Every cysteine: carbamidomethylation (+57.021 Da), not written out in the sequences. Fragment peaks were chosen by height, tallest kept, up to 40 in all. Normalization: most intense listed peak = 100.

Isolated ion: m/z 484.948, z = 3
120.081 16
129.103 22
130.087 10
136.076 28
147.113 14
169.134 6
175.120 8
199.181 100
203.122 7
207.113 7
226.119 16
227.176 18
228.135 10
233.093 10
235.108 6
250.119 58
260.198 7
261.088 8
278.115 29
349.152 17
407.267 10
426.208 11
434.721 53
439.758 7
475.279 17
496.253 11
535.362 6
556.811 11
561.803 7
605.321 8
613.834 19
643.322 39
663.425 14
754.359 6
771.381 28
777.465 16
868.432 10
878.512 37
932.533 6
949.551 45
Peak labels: 147.11 is y1 +K; 260.20 is y2 +L; 407.27 is y3 +F; 535.36 is y4 +K; 663.43 is y6 +GA; 777.47 is y7 +N; 878.51 is y8 +T; 439.76 is y8 2+; 949.55 is y9 +A; 475.28 is y9 2+; 556.81 is y10 2+ +Y; 613.83 is y11 2+ +N; 227.18 is b2 +LI; 129.10 is y1-H2O; 130.09 is y1-NH3; 605.32 is y11-NH3 2+; 199.18 is a2; 207.11 is internal YA-CO; 228.14 is internal IN; 235.11 is internal YA; 250.12 is internal NY-CO; 278.12 is internal NY; 349.15 is internal NYA; 120.08 is imm(F); 136.08 is imm(Y)
Sequence: LINYATNGAKFLK
Confidence in the match: near certain
Modified residues: none; Calculated mass: 1451.8136 Da; Protein match: Spermatogenesis-associated protein 20 (SPATA20, Q8TB22); Residues: 528-540; Order not shown by the fragments: G8-A9

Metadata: The sample under study is from Homo sapiens. Proteolytic enzyme: trypsin. Note that fragmentation was by HCD.